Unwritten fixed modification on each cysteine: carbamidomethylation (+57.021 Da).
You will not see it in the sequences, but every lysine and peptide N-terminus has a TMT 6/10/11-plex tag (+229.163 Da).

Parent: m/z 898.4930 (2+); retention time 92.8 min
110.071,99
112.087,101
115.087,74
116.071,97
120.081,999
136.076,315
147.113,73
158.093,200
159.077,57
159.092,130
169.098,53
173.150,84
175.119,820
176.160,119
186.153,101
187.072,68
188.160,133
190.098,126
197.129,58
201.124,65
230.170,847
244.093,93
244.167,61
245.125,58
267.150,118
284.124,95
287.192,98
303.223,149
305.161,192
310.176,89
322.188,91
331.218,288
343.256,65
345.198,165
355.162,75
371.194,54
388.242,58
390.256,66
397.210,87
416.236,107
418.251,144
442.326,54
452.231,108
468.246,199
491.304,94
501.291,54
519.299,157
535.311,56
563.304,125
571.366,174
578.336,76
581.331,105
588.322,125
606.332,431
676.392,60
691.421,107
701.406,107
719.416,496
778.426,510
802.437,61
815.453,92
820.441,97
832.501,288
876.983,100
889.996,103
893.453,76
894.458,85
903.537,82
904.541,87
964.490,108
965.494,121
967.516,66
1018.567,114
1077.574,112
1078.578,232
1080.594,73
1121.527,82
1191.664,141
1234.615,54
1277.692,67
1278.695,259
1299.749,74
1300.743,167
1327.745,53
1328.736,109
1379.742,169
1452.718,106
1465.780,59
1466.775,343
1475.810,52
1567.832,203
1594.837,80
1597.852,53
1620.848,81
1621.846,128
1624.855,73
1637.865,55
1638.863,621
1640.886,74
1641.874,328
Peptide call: TSTSIIADD(-18.01)VLFFR
Certainty: good, 85%
Modified residues: dehydration on D9 | Monoisotopic mass: 1794.9719 Da | Mass error: -0.2 ppm | Intensity explained: 51% | Backbone bonds with an ion: 11 of 13 | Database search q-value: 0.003 | Protein: Single-stranded DNA-binding protein, mitochondrial (mtSSB, P54622) | Residues: 129-142 | Organism: Drosophila melanogaster | Measured neutral mass: 1794.971 Da
Identified fragments: 112.087 [imm R-NH3] | 120.081 [imm F] | 158.093 [y1-NH3] | 159.077 [AD-CO internal] | 175.119 [y1] | 187.072 [AD internal] | 201.124 [SI internal] | 230.170 [cleaved tag] | 303.223 [a1] | 305.161 [y2-NH3] | 310.176 [D(-18.01)VL internal] | 322.188 [y2] | 331.218 [b1] | 390.256 [a2] | 418.251 [b2] | 452.231 [y3-NH3] | 491.304 [a3] | 501.291 [b3-H2O] | 519.299 [b3] | 578.336 [a4] | 588.322 [b4-H2O] | 606.332 [b4] | 691.421 [a5] | 701.406 [b5-H2O] | 719.416 [b5] | 778.426 [y6] | 832.501 [b6] | 893.453 [y7] | 894.458 [y7 iso1] | 903.537 [b7] | 904.541 [b7 iso1] | 964.490 [y8] | 965.494 [y8 iso1] | 1018.567 [b8] | 1077.574 [y9] | 1277.692 [y11] | 1327.745 [b11] | 1465.780 [y13]

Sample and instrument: The sample was sourced from Drosophila melanogaster. Sample conditions: extract: iPOND streptavidin pull-down of EdU-labelled nascent chromatin; multiplexed conditions: EdU pulse and thymidine chase replicates. Proteolysis: trypsin. Which fragmentation method? HCD.